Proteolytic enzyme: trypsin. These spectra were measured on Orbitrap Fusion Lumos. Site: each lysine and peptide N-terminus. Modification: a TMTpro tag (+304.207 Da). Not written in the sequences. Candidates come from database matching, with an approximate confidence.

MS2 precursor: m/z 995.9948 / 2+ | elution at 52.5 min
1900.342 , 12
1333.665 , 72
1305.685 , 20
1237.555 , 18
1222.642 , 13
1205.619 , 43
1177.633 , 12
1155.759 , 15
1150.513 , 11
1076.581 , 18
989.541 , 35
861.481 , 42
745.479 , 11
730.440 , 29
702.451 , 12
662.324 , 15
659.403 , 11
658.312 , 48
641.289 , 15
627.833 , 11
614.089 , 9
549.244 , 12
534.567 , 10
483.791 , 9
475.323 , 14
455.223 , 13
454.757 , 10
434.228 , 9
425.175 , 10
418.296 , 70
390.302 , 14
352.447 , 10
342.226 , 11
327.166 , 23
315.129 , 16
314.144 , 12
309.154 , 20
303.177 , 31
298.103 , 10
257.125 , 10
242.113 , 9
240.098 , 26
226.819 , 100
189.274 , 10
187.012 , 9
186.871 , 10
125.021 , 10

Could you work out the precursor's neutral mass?
1989.975 Da, obtained as 2 × (m/z − 1.00728).

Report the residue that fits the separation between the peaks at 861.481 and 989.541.
Subtraction gives 128.060, which matches the residue mass of glutamine (Q) (128.059).

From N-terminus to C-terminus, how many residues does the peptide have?
16 residues.

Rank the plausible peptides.
LGPSAMQSEQPTQQQG (firm, 99%)

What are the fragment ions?
242.113 = int GPS, 257.125 = int QQ, 309.154 = int QPT-H2O, 314.144 = y3-H2O, 315.129 = y3-NH3, 327.166 = int QPT, 390.302 = a1, 418.296 = b1, 455.223 = int QPTQ, 475.323 = b2, 641.289 = y6-NH3, 658.312 = y6, 659.403 = b4, 730.440 = b5, 861.481 = b6, 989.541 = b7, 1076.581 = b8, 1205.619 = b9, 1305.685 = a10, 1333.665 = b10

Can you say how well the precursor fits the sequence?
Error in ppm: 0.0 (calculated m/z 995.9948).